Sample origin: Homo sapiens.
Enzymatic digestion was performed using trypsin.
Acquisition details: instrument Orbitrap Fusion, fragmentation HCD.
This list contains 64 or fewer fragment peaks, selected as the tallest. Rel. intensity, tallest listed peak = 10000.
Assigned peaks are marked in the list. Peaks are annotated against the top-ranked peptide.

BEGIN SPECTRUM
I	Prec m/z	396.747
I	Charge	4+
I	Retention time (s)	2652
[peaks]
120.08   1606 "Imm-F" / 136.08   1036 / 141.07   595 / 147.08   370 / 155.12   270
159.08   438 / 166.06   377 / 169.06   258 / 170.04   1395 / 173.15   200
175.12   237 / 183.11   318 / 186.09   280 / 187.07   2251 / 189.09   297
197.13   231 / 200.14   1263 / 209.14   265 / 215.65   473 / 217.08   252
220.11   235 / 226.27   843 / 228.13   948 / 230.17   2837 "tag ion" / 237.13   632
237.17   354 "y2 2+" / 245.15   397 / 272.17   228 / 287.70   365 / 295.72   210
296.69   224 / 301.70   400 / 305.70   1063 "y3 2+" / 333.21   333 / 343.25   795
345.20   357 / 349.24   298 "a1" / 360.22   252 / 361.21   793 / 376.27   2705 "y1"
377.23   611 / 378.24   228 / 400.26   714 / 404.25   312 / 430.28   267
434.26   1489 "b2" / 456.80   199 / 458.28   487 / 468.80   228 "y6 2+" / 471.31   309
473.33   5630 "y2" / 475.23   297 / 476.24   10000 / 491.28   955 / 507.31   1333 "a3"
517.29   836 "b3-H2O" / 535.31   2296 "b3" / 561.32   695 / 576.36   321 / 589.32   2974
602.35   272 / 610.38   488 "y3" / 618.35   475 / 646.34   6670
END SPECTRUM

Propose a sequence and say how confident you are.
(+229.16)-FGTINIVHPK(+229.16)
ID confidence: 99%

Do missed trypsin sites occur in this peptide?
No.

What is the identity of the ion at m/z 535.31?
m/z 535.31 is labelled b3, which refers to the first 3 residues (FGT), charge 1+.

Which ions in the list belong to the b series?
b2 and b3.